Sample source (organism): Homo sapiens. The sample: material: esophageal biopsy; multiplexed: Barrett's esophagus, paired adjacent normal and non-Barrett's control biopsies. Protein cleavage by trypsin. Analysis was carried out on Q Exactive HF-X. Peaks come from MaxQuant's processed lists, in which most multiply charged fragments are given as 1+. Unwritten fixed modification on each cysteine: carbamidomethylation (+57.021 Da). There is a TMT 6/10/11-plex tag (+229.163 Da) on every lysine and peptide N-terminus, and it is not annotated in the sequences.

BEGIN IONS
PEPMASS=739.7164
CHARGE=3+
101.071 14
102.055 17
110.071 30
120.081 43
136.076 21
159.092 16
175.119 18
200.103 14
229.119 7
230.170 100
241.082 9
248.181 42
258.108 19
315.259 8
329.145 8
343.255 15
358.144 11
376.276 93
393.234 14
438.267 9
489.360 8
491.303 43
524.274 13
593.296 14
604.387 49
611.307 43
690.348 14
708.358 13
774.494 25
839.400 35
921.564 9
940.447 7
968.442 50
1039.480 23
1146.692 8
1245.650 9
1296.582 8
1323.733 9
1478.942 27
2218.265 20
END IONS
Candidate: YMSPMEAQEFGILDK - almost certain
Mods: only the fixed ones
Formula: C94[13C]8H159N19[15N]2O29S2
Monoisotopic mass: 2216.1263 Da
Error: +0.5 ppm
Backbone bonds with an ion: 12 of 14
Source protein: ATP-dependent Clp protease proteolytic subunit, mitochondrial (CLPP, Q16740)
Neutral mass: 2216.127 Da
Annotated peaks: 101.07 (immonium Q) | 102.06 (immonium E) | 120.08 (immonium F) | 136.08 (immonium Y) | 200.10 (internal-AQ) | 229.12 (internal-LD) | 230.17 (intact tag) | 258.11 (internal-QE) | 329.15 (internal-EAQ) | 358.14 (internal-PME) | 376.28 (y1) | 393.23 (b1) | 491.30 (y2) | 524.27 (b2) | 593.30 (b3-H2O) | 604.39 (y3) | 611.31 (b3) | 690.35 (b4-H2O) | 708.36 (b4) | 774.49 (y5) | 839.40 (b5) | 921.56 (y6) | 940.45 (a6) | 968.44 (b6) | 1039.48 (b7) | 1296.58 (b9)